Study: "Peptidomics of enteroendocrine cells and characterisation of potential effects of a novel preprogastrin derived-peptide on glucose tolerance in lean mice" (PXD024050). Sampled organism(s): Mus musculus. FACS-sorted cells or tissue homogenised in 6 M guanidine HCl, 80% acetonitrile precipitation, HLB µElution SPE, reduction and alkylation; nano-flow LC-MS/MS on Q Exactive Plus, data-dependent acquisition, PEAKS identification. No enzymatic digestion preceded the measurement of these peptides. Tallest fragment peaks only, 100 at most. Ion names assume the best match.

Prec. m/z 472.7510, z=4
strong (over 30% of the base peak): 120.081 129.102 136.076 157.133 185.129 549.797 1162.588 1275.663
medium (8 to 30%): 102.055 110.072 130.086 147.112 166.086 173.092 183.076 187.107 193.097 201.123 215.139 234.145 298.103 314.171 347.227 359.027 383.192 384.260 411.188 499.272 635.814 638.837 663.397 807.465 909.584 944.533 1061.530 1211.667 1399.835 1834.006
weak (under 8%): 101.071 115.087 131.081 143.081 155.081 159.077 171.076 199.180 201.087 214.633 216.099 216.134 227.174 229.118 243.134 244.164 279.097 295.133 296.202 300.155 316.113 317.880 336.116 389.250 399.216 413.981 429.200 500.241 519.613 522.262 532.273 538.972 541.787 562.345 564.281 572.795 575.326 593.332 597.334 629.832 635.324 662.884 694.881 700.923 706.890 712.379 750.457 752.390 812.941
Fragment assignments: {"147.112": "y(1)", "234.145": "y(2)", "347.227": "y(3)", "663.397": "y(6)", "1061.530": "y(9)", "1162.588": "y(10)", "1275.663": "y(11)", "694.881": "y(12)^2", "752.390": "y(13)^2", "185.129": "b(2)", "314.171": "b(3)", "500.241": "b(5)", "129.102": "y(1)-18", "130.086": "y(1)-17", "216.134": "y(2)-18", "522.262": "y(9)-18^2", "572.795": "y(10)-18^2", "1211.667": "y(11)-64", "629.832": "y(11)-17^2", "662.884": "y(12)-64^2", "157.133": "a(2)", "298.103": "internal EAD-18", "300.155": "internal ADL", "316.113": "internal EAD", "429.200": "internal LEAD", "102.055": "Imm-E", "110.072": "Imm-H"}
Peptide candidates:
- ALEADLLTNM[Oxidation]HTSKISK | 95%
Modifications: oxidation on M10
Monoisotopic mass: 1886.9772 Da
Error: -1.2 ppm
Bonds covered: 11 of 16
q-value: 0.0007
Species: Mus musculus
Precursor neutral mass: 1886.975 Da